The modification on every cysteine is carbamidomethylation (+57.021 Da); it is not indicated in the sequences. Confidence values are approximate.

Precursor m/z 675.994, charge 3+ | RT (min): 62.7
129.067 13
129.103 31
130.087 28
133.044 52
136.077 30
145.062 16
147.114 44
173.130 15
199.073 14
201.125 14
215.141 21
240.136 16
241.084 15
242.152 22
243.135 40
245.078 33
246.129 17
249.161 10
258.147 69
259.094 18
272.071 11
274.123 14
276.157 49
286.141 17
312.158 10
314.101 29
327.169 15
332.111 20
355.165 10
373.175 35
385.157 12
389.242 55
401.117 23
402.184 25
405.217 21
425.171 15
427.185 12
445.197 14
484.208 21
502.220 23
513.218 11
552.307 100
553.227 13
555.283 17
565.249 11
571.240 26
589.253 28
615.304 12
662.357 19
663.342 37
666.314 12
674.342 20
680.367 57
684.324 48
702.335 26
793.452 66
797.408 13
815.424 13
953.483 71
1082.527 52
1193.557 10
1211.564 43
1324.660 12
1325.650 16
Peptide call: SGLDESILEECLQYLEK
Confidence: very strong
Other possibilities: nothing close
Chemical formula: C87H140N20O33S
Monoisotopic mass: 2024.9612 Da
Matched intensity: 87%
Observed mass: 2024.960 Da
Specificity: one end was not made by the enzyme
Annotated peaks: 147.114: y1; 276.157: y2; 389.242: y3; 552.307: y4; 680.367: y5; 793.452: y6; 953.483: y7; 1082.527: y8; 1211.564: y9; 1324.660: y10; 145.062: b2; 258.147: b3; 373.175: b4; 502.220: b5; 589.253: b6; 702.335: b7; 815.424: b8; 129.103: y1-H2O; 130.087: y1-NH3; 662.357: y5-H2O; 663.342: y5-NH3; 1193.557: y9-H2O; 240.136: b3-H2O; 355.165: b4-H2O; 484.208: b5-H2O; 571.240: b6-H2O; 684.324: b7-H2O; 797.408: b8-H2O; 674.342: a7; 173.130: int(SI-CO); 201.125: int(SI); 215.141: int(LE-CO); 241.084: int(EE-H2O); 242.152: int(LQ); 243.135: int(LE); 245.078: int(DE); 246.129: int(CL-CO); 259.094: int(EE); 274.123: int(CL); 286.141: int(GLD); 314.101: int(DES-H2O); 332.111: int(DES); 402.184: int(CLQ); 405.217: int(LQY); 445.197: int(LDES); 565.249: int(CLQY); 133.044: imm(C(cam)); 136.077: imm(Y)

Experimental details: Cleaved with trypsin. Precursors were fragmented using HCD; instrument: Orbitrap Exploris 480.